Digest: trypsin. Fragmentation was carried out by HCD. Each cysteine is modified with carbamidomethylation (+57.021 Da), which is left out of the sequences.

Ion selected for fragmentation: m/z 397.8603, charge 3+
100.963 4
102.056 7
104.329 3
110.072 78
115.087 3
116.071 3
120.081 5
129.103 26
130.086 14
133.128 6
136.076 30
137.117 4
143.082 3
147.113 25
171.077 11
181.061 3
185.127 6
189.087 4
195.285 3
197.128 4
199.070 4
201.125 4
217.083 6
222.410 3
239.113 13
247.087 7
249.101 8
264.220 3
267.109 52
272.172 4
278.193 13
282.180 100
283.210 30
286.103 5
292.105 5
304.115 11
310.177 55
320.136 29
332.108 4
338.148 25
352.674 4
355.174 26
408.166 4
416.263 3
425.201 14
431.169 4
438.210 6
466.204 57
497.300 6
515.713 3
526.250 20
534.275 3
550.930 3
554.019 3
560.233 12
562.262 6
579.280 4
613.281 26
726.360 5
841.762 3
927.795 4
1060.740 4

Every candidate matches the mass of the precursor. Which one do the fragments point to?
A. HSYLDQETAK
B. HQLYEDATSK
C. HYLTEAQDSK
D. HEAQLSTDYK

Option D, HEAQLSTDYK. b and y ions matched in the spectrum: 1 for A, 1 for B, 1 for C and 10 for D.

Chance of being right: 0.99
What each peak is: 147.113 = y1 | 310.177 = y2 | 425.201 = y3 | 526.250 = y4 | 613.281 = y5 | 726.360 = y6 | 267.109 = b2 | 338.148 = b3 | 466.204 = b4 | 579.280 = b5 | 129.103 = y1-18 | 130.086 = y1-17 | 355.174 = y6-17^2+ | 249.101 = b2-18 | 320.136 = b3-18 | 562.262 = b5-17 | 239.113 = a2 | 438.210 = a4 | 171.077 = int(ST-18) | 189.087 = int(ST) | 199.070 = int(TD-18) | 201.125 = int(LS) | 217.083 = int(TD) | 286.103 = int(STD-18) | 304.115 = int(STD) | 102.056 = imm E | 110.072 = imm H | 136.076 = imm Y